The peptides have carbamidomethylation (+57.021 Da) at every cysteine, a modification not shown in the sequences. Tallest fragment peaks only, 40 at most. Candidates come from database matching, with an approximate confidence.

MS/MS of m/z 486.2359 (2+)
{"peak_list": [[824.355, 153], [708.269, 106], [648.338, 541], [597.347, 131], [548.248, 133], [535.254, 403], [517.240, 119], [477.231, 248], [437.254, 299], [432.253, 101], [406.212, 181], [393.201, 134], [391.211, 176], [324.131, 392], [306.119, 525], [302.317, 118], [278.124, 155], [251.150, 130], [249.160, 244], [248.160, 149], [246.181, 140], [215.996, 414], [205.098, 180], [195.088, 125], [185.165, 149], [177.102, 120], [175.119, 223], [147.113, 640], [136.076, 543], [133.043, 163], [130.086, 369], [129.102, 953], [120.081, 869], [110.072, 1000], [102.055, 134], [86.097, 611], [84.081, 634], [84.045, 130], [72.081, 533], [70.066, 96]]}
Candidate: EGHIECVK
Est. probability: 99%
Modified residues: only the fixed ones | Chemical formula: C40H66N12O14S | Precursor mass error: +3.1 ppm | Matched intensity: 66% | Bond coverage: 6 of 7 | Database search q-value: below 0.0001 | Residues the ladder does not order: E1-G2
Ion assignments: 147.113 y1, 246.181 y2, 406.212 y3, 535.254 y4, 648.338 y5, 393.201 y6²⁺, 324.131 b3, 129.102 y1-H2O, 130.086 y1-NH3, 517.240 y4-H2O, 306.119 b3-H2O, 548.248 b5-H2O, 102.055 a1, 477.231 parent-H2O²⁺, 195.088 internal GH, 251.150 internal HI, 72.081 immonium V, 84.045 immonium E-H2O, 84.081 immonium K-NH3, 86.097 immonium L/I, 110.072 immonium H, 133.043 immonium C(cam)

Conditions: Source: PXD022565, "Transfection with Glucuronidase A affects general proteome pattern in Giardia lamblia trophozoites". Sample organism: Giardia duodenalis assemblage B. Recorded for this sample: strain: WBC6; material: trophozoites; genotype: wild type (untransfected); medium: modified TYI-S-33. Proteins were proteolysed with trypsin. Instrument: Q Exactive HF, HCD.